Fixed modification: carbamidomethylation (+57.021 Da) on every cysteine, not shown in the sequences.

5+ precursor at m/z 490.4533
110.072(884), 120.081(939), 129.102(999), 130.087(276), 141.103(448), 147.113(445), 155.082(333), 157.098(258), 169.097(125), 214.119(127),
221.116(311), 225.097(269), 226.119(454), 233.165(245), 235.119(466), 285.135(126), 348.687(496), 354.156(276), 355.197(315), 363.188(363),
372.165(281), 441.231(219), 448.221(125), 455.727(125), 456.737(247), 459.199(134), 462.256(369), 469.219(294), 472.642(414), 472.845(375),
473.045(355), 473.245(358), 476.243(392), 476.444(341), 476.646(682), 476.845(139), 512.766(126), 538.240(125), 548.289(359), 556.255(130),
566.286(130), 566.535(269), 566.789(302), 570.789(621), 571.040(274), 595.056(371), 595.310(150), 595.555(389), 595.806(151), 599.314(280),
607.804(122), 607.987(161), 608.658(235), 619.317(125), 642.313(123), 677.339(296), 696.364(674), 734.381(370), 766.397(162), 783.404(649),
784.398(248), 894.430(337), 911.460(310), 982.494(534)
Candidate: APSFHSPEKPGAFLAQSPHVSEK
Confidence in the match: 99%
Formula: C111H166N30O33
Monoisotopic mass: 2447.2234 Da
Mass error: +2.8 ppm
Matched intensity: 61%
Cleavages seen: 13 of 22
Annotated peaks: 110.072 [imm H]; 120.081 [imm F]; 129.102 [y1-H2O]; 130.087 [y1-NH3]; 141.103 [a2]; 147.113 [y1]; 169.097 [b2]; 226.119 [PGA internal]; 348.687 [y6^2]; 354.156 [SFH-H2O internal]; 355.197 [PEK internal]; 363.188 [y3]; 372.165 [SFH internal]; 459.199 [SFHS internal]; 462.256 [y4]; 469.219 [PSFH internal]; 476.243 [y22^5]; 476.444 [y22^5 isotope]; 476.646 [y22^5 2nd isotope]; 476.845 [y22^5 3rd isotope]; 548.289 [y10^2]; 556.255 [PSFHS internal]; 599.314 [y5]; 607.987 [y17^3]; 677.339 [b13^2]; 696.364 [y6]; 734.381 [y14^2]; 783.404 [y7]; 894.430 [y8-NH3]; 911.460 [y8]; 982.494 [y9]

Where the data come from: Sample organism: Homo sapiens. Fragmentation method: HCD.